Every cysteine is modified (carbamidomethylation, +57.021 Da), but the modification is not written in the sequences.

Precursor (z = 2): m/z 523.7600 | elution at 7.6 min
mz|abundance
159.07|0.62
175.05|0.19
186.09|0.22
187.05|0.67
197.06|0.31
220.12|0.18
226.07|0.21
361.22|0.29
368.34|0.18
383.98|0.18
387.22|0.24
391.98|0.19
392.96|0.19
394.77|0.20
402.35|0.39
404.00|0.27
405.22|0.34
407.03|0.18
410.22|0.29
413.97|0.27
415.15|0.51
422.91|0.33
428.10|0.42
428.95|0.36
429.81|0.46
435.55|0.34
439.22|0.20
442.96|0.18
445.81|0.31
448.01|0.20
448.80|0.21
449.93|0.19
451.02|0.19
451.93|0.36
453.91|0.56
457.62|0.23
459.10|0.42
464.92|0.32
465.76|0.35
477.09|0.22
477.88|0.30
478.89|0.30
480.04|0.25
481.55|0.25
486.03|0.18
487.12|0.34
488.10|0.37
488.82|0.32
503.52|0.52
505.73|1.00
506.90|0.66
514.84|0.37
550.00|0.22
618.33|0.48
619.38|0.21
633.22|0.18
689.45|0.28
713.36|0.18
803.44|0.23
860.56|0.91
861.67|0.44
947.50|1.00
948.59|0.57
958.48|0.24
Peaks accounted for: a2 (159.07), y2-H2O (186.09), b2 (187.05), b3-H2O (226.07), y4-NH3 (387.22), y8²⁺ (402.35), y4 (404.00), y5 (503.52), precursor-H2O²⁺ (514.84), y6 (618.33), y6+i (619.38), y7 (689.45), y8 (803.44), y9 (860.56), y9+i (861.67), y10 (947.50), y10+i (948.59)
Proposed sequence: VSGNADVEAGK
Est. probability: 99%
Chemical formula: C42H71N13O18; Calculated monoisotopic mass: 1045.5040 Da; Protein: Uncharacterized protein (TGME49_284620, S8FB83); Measured neutral mass: 1045.505 Da; Order not fixed by the main ion series: E8-K11

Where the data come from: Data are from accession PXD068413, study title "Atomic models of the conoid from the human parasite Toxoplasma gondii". The origin of the sample is Toxoplasma gondii. enzyme=trypsin. Instrument for these spectra: Orbitrap Eclipse. Fragment tolerance: 0.5 m/z.